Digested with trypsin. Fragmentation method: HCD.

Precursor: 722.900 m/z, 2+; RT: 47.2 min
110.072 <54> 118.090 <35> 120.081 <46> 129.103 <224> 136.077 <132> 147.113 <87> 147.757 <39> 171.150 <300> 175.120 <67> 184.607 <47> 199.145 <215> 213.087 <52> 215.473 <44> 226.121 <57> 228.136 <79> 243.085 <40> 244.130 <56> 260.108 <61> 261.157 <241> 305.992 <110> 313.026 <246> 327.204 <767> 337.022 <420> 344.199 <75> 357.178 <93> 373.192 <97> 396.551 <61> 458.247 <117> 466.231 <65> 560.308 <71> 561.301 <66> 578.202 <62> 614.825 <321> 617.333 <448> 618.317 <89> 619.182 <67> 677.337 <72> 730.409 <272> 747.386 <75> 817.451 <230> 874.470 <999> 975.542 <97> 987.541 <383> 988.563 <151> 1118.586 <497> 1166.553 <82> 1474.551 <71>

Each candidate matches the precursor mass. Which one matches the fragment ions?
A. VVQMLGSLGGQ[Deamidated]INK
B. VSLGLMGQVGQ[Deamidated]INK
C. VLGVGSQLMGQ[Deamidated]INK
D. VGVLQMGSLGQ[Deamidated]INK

Candidate A. Matched b and y ions: 12 for A, 3 for B, 3 for C and 4 for D.

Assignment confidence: 0.95
Annotation:
147.113,y1
261.157,y2
560.308,y5
617.333,y6
730.409,y7
817.451,y8
874.470,y9
987.541,y10
1118.586,y11
199.145,b2
327.204,b3
458.247,b4
129.103,y1-18
244.130,y2-17
614.825,y12-18^2+
171.150,a2
228.136,internal VQ
260.108,internal QM
357.178,internal Q[Deamidated]IN
373.192,internal QML